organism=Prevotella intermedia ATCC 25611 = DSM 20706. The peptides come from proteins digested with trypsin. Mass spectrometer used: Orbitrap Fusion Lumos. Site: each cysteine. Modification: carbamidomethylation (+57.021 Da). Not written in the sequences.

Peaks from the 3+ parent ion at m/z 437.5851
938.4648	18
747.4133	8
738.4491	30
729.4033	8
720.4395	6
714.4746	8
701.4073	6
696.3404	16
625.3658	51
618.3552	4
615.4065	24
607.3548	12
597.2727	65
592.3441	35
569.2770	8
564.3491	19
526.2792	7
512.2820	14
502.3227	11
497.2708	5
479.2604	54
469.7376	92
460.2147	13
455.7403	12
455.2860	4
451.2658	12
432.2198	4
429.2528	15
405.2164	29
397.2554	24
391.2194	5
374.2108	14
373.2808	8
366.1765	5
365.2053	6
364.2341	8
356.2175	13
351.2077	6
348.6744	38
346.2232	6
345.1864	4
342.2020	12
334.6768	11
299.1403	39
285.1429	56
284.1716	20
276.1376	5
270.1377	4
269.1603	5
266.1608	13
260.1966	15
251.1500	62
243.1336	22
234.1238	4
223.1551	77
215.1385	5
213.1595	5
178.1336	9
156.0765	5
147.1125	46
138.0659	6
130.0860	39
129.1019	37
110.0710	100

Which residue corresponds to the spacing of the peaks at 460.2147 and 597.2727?
With a residue mass of 137.0589, histidine (H) matches the gap of 137.0580.

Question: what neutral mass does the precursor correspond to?
Using (m/z − 1.00728) × 3, the mass is 1309.733 Da.

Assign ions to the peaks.
y1: 147.11
y2: 260.20
y3: 373.28
y4: 502.32
y5: 615.41
y6: 714.47
b4: 460.21
b5: 597.27
b5++: 299.14
b6: 696.34
b6++: 348.67
b7++: 405.22
b8: 938.46
b8++: 469.74
b9++: 526.28
y1-H2O: 129.10
y1-NH3: 130.09
a3: 345.19
a4: 432.22
a5: 569.28
int(VL): 213.16
int(LE-CO): 215.14
int(LE): 243.13
int(VLE): 342.20
int(LEI): 356.22
int(VLEI): 455.29
int(HVLE): 479.26
H immonium: 110.07

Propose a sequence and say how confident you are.
SRESHVLEILK [very strong]